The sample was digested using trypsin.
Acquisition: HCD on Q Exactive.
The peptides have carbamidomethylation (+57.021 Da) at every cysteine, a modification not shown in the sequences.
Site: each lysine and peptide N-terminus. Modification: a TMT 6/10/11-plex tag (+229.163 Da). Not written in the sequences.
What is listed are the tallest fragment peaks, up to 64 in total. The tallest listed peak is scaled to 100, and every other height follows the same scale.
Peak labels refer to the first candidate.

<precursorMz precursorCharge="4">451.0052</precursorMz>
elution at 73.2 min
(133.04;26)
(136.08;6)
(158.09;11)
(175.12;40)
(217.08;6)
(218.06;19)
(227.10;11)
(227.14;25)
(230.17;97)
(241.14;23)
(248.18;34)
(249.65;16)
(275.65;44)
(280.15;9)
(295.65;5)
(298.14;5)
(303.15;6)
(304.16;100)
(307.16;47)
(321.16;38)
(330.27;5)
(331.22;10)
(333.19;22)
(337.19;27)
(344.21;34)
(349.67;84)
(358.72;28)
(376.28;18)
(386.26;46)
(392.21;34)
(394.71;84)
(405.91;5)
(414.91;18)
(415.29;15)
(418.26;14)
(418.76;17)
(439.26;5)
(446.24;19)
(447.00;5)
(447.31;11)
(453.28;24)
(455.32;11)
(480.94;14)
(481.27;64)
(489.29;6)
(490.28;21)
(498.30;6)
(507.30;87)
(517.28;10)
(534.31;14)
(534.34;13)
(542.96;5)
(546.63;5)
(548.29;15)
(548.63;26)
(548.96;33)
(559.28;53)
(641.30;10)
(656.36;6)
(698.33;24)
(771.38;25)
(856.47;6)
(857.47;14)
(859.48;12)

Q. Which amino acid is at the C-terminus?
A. Arginine, R.

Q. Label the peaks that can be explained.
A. 230.17 is cleaved tag, 507.30 is y(7)++, 394.71 is b(5)++, 559.28 is y(5)+, 175.12 is y(1)+, 337.19 is b(4)++, 771.38 is b(5)-NH3+, 333.19 is y(3)+, 490.28 is b(9)+++, 446.24 is b(2)+, 414.91 is b(7)+++, 158.09 is y(1)-NH3+, 331.22 is a(1)+, 517.28 is b(3)+, 280.15 is y(5)++, 656.36 is b(4)-NH3+, 489.29 is a(3)+, 498.30 is y(7)-H2O++, 298.14 is int(PEA)

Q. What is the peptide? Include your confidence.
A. {"ESARDPKPEASR": "98%"}

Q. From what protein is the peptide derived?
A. Death-inducer obliterator 1 (DIDO1, Q9BTC0), residues 2219 to 2230.